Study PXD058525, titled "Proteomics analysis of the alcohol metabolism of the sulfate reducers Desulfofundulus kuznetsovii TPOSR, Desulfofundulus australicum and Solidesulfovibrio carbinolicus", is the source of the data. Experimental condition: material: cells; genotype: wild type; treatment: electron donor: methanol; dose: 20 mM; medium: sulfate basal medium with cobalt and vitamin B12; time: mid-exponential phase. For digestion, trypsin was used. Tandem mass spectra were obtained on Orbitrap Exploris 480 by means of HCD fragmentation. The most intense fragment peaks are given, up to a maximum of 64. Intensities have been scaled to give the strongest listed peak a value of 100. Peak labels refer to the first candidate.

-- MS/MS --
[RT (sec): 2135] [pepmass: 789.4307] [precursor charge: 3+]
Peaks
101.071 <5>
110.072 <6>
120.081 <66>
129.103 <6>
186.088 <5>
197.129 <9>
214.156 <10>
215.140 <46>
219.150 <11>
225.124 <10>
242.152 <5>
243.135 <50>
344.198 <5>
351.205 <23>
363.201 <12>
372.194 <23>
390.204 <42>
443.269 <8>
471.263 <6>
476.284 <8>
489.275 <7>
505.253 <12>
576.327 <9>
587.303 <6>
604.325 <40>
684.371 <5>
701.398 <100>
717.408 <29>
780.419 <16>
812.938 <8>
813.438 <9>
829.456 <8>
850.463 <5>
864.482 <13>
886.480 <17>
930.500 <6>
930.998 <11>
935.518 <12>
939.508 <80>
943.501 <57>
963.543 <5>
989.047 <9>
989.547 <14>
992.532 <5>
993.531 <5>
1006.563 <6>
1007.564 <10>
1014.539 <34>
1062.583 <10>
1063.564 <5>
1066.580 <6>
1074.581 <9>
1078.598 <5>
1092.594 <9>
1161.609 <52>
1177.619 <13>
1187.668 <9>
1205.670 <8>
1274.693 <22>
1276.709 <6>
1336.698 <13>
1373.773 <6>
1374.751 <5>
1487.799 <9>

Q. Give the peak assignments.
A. y3 +STR 363.201, y4 +L 476.284, y6 +PQ 701.398, y6^2 351.205, y7 +Q 829.456, y8 +G 886.480, y9 +G 943.501, y10 +A 1014.539, y11 +F 1161.609, y12 +I 1274.693, y13 +V 1373.773, y14 +N 1487.799, y15^2 +H 812.938, y18^2 +PGV 939.508, y19^2 +V 989.047, y20^2 +F 1062.583, b2 +EL 243.135, b3 +F 390.204, b4 +V 489.275, b9 993.531, b10 +V 1092.594, b11 +I 1205.670, y6-NH3 684.371, y18-H2O^2 930.500, y18-NH3^2 930.998, b2-H2O 225.124, b3-H2O 372.194, b4-H2O 471.263, b10-H2O 1074.581, b11-H2O 1187.668, a2 215.140, internal-GQ 186.088, internal-VP 197.129, internal-QL-CO 214.156, internal-QL 242.152, internal-FVP 344.198, internal-PGVHN 505.253, internal-PGVHNV 604.325, Q immonium 101.071, H immonium 110.072, F immonium 120.081, y15^2 isotope 813.438, y19^2 isotope 989.547

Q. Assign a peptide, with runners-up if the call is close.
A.
#1 ELFVPGVHNVIFAGGQPQLSTR, probability 99%

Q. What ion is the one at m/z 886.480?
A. The signal at m/z 886.480 is annotated y8: the last 8 residues (GQPQLSTR), charge 1+.